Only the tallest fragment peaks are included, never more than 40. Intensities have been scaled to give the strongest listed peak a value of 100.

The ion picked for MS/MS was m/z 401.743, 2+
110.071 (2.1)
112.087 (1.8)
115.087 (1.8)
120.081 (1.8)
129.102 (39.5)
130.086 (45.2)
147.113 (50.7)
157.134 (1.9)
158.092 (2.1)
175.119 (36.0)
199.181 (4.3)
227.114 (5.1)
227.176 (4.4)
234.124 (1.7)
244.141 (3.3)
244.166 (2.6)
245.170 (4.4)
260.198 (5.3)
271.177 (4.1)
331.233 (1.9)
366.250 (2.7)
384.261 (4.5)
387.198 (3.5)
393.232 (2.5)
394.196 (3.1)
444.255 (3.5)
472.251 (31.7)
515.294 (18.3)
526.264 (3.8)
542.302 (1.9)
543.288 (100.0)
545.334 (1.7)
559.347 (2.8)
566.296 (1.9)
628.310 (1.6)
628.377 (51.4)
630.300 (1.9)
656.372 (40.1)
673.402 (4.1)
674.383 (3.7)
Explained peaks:
147.113	y1
260.198	y2
331.233	y3
559.347	y5
244.141	b2
472.251	b4
543.288	b5
656.372	b6
129.102	y1-H2O
130.086	y1-NH3
227.114	b2-NH3
526.264	b5-NH3
444.255	a4
515.294	a5
628.377	a6
393.232	prec-NH3++
112.087	imm(R-NH3)
Hits:
* SRVEAIK, 90%
Theoretical neutral mass: 801.4709 Da
Matched intensity: 81%
Bonds covered: 4 of 6
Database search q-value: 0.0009

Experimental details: Proteins were digested with trypsin. MS instrument: Orbitrap Exploris 480 | fragmentation: HCD.